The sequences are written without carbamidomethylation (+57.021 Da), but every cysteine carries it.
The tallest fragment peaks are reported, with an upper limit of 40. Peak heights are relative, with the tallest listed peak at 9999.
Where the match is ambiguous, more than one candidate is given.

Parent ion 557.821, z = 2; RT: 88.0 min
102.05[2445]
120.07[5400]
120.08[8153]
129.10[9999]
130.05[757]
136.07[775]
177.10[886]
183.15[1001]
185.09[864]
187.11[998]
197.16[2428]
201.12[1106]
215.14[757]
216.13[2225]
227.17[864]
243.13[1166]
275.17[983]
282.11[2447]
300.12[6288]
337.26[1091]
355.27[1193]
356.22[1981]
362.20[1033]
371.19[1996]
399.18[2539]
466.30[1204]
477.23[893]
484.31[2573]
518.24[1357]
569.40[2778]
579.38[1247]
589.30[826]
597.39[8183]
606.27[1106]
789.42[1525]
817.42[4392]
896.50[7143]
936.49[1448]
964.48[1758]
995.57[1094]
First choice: KLLEIPSDVT
Probability correct: 99%
Modifications: none | Theoretical neutral mass: 1113.6281 Da | Explained intensity: 52% | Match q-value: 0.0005 | Neutral mass: 1113.627 Da
Peaks accounted for: 102.05 [y1-H2O], 120.07 [y1], 201.12 [y2-H2O], 282.11 [internal-PSD-H2O], 300.12 [internal-PSD], 337.26 [b3-H2O], 355.27 [b3], 356.22 [internal-LLE], 399.18 [internal-PSDV], 466.30 [b4-H2O], 484.31 [b4], 518.24 [y5], 569.40 [a5], 579.38 [b5-H2O], 597.39 [b5], 896.50 [b8], 995.57 [b9]

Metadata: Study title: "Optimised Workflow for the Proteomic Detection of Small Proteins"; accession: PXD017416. The sample was prepared from Bacillus subtilis subsp. subtilis str. 168. Recorded for this sample: strain: 168 trp+; material: cells (intracellular proteins); extract: Lys-C digest; method: Q Exactive, HCD. Fragmented using HCD.